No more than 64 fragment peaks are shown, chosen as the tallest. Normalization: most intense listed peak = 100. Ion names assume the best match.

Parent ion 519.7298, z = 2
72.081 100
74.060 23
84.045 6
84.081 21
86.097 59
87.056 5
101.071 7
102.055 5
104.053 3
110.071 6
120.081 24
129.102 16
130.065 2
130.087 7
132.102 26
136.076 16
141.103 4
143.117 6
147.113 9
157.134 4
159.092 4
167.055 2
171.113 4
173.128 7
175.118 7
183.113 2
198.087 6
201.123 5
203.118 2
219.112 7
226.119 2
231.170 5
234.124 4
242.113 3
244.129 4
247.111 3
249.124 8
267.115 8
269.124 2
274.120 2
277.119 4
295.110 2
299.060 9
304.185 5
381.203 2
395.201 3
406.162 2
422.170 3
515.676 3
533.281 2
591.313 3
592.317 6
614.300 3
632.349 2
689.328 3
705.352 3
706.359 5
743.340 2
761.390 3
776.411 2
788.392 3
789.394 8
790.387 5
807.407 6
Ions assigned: y1 +K 147.11 | y3 +NC[+58.0055] 422.17 | b2 +[+42.0106]-AQ 242.11 | y1-H2O 129.10 | y1-NH3 130.09 | immonium V 72.08 | immonium E-H2O 84.05 | immonium K-NH3 84.08 | immonium N 87.06 | immonium Q 101.07 | immonium E 102.06 | immonium F 120.08
Candidates:
1) [+42.0106]-AQEFVNC[+58.0055]K (85%)
Modified residues: acetylation on the N-terminus and carboxymethylation on C7
Elemental formula: C44H67N11O16S
Monoisotopic mass: 1037.4488 Da
Share of listed intensity explained: 39%
Backbone bonds with an ion: 3 of 7
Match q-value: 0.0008

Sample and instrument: The study's record names Callithrix jacchus and Mus musculus. Sample conditions: health: normal; time: adult; extract: postsynaptic density fraction. Proteins were cut into peptides with trypsin. How were the spectra acquired? On Q Exactive HF-X, using HCD.